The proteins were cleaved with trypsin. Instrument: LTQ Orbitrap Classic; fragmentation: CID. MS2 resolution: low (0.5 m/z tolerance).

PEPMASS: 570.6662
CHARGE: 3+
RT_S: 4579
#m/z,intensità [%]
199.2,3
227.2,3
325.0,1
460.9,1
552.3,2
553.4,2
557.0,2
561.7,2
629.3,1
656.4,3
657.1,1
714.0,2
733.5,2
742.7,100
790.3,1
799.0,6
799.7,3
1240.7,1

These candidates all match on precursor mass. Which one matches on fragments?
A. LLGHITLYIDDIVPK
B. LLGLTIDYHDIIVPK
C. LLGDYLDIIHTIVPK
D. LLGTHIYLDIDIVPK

Which one? C, LLGDYLDIIHTIVPK. In terms of matched b and y ions, the counts are 6 for A, 6 for B, 9 for C and 6 for D.

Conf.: near certain
Peak identities: a2 199.2 | b2 227.2 | y11(2+) 656.4 | y13-18(2+) 733.5 | y13(2+) 742.7 | b7 790.3 | y14(2+) 799.0